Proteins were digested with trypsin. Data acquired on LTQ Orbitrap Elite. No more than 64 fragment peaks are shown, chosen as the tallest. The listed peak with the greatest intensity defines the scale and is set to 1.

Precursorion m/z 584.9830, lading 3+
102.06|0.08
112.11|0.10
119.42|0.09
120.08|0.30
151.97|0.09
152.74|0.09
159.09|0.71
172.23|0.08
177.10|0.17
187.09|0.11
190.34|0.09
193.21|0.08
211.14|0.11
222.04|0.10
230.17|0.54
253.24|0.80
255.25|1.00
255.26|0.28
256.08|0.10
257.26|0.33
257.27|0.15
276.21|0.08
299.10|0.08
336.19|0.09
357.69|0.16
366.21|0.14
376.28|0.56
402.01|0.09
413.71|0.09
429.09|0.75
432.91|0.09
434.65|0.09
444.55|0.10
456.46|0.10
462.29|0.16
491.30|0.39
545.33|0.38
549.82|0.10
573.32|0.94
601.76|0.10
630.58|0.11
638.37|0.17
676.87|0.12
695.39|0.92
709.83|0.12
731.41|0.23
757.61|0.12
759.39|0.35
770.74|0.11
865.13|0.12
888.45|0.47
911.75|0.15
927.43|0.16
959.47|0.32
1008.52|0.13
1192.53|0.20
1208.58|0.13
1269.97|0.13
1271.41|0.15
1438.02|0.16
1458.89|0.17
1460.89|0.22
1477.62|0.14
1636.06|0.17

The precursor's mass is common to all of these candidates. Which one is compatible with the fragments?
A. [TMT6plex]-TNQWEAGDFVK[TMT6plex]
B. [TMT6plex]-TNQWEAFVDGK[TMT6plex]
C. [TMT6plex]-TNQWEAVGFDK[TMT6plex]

C - [TMT6plex]-TNQWEAVGFDK[TMT6plex]. Matched fragment ions of the b and y series: 5 for A, 5 for B and 8 for C.

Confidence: 99%
Assigned peaks: [(376.28, "y1"), (491.30, "y2"), (638.37, "y3"), (695.39, "y4"), (573.32, "b3"), (759.39, "b4"), (888.45, "b5"), (959.47, "b6"), (545.33, "a3"), (731.41, "a4"), (102.06, "imm(E)"), (120.08, "imm(F)"), (159.09, "imm(W)"), (230.17, "cleaved tag")]